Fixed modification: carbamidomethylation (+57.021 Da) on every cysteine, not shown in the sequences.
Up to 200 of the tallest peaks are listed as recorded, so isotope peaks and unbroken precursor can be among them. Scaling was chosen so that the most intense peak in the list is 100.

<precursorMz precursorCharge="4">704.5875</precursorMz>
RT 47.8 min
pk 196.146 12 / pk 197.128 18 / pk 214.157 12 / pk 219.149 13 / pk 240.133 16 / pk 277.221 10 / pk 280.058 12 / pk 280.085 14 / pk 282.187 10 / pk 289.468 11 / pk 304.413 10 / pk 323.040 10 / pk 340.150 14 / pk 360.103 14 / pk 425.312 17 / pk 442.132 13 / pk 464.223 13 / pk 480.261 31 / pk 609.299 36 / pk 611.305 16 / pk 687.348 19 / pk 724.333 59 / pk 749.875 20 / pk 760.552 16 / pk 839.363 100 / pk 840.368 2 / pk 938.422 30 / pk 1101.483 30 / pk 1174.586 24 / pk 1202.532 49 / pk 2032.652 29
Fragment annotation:
* 480.261 = y4
* 609.299 = y5
* 724.333 = y6
* 839.363 = y7
* 938.422 = y8
* 1101.483 = y9
* 1202.532 = y10
* 340.150 = b3-NH3
* 214.157 = a2
* 360.103 = internal-DED
* 840.368 = y7+i
Peptide call: QLDAATAKDEDVEKVTYVDDESAFR
P(correct): 90%
Elemental formula: C120H187N31O47
Protein match: Transaldolase (TAL1, Q5A017)
Protein positions: 264-288
Organism: Candida albicans
Measured neutral mass: 2814.321 Da
Residues whose order the peaks leave open: Q1-V15, S22-R25

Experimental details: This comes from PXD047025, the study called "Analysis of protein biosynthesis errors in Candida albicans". The sample originates from Candida albicans. The sample: strain: T0; genotype: wild type; material: cells; medium: YPD; time: exponential phase (OD 1.0-1.5). Enzymatic digestion was performed using trypsin. Acquisition instrument: Q Exactive.